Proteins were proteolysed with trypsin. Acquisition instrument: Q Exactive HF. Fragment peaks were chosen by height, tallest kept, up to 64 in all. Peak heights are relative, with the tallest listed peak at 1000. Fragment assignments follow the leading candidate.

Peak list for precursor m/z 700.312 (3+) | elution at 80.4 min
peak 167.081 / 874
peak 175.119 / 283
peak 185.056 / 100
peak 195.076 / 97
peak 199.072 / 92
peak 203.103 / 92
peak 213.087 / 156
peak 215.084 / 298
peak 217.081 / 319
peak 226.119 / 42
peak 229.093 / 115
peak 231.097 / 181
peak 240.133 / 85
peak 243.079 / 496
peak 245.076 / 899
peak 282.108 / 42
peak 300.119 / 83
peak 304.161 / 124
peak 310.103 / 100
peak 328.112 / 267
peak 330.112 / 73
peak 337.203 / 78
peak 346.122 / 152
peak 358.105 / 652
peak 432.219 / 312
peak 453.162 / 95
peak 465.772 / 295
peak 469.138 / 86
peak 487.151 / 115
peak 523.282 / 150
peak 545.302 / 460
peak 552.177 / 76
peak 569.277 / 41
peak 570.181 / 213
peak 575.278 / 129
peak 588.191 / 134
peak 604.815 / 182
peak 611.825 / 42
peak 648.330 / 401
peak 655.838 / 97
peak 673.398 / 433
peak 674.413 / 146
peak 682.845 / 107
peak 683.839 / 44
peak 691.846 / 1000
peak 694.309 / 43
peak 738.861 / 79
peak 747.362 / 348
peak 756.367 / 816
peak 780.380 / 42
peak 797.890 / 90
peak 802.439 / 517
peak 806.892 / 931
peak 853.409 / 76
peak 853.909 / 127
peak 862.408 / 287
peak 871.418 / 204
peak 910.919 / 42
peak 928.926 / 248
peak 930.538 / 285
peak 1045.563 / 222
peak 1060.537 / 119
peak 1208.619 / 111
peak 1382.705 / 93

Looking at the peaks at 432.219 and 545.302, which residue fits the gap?
The peaks are 113.083 apart, matching leucine or isoleucine (L/I) with residue mass 113.084.

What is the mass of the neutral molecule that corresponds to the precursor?
2097.914 Da, which is the difference m/z − 1.00728 multiplied by 3.

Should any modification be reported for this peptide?
Yes, record cyclisation to pyroglutamate on the N-terminus.

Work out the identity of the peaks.
m/z 175.119: y1+
m/z 304.161: y2+
m/z 432.219: y3+
m/z 545.302: y4+
m/z 673.398: y5+
m/z 337.203: y5++
m/z 802.439: y6+
m/z 930.538: y7+
m/z 465.772: y7++
m/z 1045.563: y8+
m/z 523.282: y8++
m/z 1208.619: y9+
m/z 604.815: y9++
m/z 648.330: y10++
m/z 691.846: y11++
m/z 928.926: y15++
m/z 243.079: b2+
m/z 682.845: y11-H2O++
m/z 215.084: a2+
m/z 694.309: parent-H2O+++
m/z 199.072: internal-TD-H2O
m/z 203.103: internal-ET-CO
m/z 213.087: internal-ET-H2O
m/z 217.081: internal-TD
m/z 231.097: internal-ET
m/z 328.112: internal-ETD-H2O
m/z 346.122: internal-ETD
m/z 453.162: internal-DSSY

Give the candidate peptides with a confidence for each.
(pyro)-QMEETDSSYDKEKLQER - 99%

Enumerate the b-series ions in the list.
b2.

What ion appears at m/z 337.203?
mz=337.203; ion=y5++; description=the last 5 residues (KLQER), charge 2+

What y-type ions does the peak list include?
y1, y2, y3, y4, y5, y6, y7, y8, y9, y10, y11 and y15.